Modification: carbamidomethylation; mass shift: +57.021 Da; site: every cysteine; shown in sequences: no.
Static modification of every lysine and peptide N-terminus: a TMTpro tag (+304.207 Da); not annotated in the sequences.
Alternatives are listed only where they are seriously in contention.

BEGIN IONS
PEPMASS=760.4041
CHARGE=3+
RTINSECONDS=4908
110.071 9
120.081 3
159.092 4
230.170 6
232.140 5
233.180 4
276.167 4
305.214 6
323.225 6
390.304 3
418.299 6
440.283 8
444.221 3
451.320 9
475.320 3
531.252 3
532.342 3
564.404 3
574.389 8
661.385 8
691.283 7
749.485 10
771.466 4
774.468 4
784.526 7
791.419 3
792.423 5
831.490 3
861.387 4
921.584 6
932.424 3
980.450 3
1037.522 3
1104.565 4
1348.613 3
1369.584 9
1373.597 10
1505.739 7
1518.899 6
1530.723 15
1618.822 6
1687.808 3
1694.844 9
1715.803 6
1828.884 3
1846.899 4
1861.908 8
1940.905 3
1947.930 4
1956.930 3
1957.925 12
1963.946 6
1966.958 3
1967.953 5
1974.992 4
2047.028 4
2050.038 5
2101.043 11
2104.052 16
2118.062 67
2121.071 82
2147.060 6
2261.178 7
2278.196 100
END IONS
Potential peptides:
#1 LNEIGMNVSMDGQLK with a sodium ion in place of a proton (+21.982 Da) (unlocalised) (90%)
Protein: Microtubule-associated protein (Map4, A0A8I5ZRQ1); Protein's organism: Rattus norvegicus
Assignments: y1 = 451.320; y2 = 564.404; y4 = 749.485; y7 = 1104.565; y11 = 1505.739; y12 = 1618.822; y14 = 1861.908; b1 = 418.299; b2 = 532.342; b3 = 661.385; b4 = 774.468; b5 = 831.490; b11 = 1530.723; b13 = 1715.803; b14 = 1828.884; a1 = 390.304; a13 = 1687.808; intact tag = 305.214

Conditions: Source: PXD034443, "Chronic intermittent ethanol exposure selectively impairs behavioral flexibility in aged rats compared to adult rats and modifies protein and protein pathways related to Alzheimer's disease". Taxon: Rattus norvegicus. The sample: material: hippocampus; time: aged (70 weeks old at start); tmt mix: ethanol gavage and water gavage rats; fraction: 6. The peptides come from proteins digested with trypsin. Instrument for these spectra: Q Exactive HF.